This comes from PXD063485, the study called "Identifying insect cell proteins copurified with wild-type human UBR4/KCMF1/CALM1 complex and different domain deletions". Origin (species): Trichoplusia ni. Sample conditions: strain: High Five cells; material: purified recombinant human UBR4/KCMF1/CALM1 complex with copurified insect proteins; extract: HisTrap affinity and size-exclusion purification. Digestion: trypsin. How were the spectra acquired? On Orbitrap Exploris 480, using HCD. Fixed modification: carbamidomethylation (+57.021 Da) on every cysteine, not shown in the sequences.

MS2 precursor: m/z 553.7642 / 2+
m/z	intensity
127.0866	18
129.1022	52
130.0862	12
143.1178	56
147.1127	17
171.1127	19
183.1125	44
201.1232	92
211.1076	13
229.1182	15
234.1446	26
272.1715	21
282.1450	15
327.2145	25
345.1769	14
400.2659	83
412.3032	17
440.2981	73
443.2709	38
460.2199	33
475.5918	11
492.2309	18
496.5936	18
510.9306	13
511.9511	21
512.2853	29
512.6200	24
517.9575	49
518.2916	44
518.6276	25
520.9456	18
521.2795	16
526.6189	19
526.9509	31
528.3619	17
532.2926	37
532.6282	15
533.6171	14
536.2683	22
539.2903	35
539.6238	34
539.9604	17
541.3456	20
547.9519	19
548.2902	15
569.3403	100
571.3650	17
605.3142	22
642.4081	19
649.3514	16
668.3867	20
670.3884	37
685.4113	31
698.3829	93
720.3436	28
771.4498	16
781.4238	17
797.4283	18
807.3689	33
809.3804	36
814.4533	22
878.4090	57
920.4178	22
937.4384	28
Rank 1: EVASDLEESK (confidence 0.99)
Intensity explained: 22%
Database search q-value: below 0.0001
Neutral mass: 1105.514 Da
Stretches of unproven order: E1-V2
Fragment assignments: y1-H2O at 129.1022 | y1-NH3 at 130.0862 | y1 at 147.1127 | a2 at 201.1232 | b2-H2O at 211.1076 | b2 at 229.1182 | y2 at 234.1446 | b3-H2O at 282.1450 | y3-H2O at 345.1769 | y4 at 492.2309 | y5 at 605.3142 | y6 at 720.3436 | y7 at 807.3689 | y8 at 878.4090